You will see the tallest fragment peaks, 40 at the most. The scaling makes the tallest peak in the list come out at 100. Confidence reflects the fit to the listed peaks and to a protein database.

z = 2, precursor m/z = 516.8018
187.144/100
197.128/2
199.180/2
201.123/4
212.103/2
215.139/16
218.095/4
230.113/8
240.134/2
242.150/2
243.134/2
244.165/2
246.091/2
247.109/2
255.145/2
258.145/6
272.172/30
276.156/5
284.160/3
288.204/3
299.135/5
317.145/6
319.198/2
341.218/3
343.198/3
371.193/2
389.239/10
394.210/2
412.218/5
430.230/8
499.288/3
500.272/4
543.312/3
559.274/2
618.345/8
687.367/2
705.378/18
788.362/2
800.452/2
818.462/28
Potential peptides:
#1 TILSTQLEK	0.99
Calculated monoisotopic mass: 1031.5863 Da | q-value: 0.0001 | Source protein: Uncharacterized protein (LMXM_05_0730, E9AKH9) | Position in protein: 656-664 | Precursor neutral mass: 1031.589 Da | Residues whose order the peaks leave open: T1-I2, T5-Q6, E8-K9
Assigned peaks:
y2: 276.156
y3: 389.239
y5: 618.345
y6: 705.378
y7: 818.462
b2: 215.139
y2-H2O: 258.145
y4-H2O: 499.288
y4-NH3: 500.272
y6-H2O: 687.367
y7-H2O: 800.452
b2-H2O: 197.128
a2: 187.144
int(LS): 201.123
int(TQ-H2O): 212.103
int(TQ): 230.113
int(QL): 242.150
int(LE): 243.134
int(STQ-H2O): 299.135
int(STQ): 317.145
int(TQL): 343.198
int(QLE): 371.193
int(LSTQ): 430.230

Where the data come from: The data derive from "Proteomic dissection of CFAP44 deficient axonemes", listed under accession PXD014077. Species sampled: Leishmania mexicana MHOM/GT/2001/U1103. The sample: strain: MHOM/GT/2001/U1103 Cas9 T7; material: flagellar skeletons (axonemes) of promastigotes; genotype: parental (Cas9 T7); extract: detergent- and salt-insoluble flagellar skeleton fraction. Protease used: trypsin. Mass spectrometer: Q Exactive. Fragmentation method: HCD.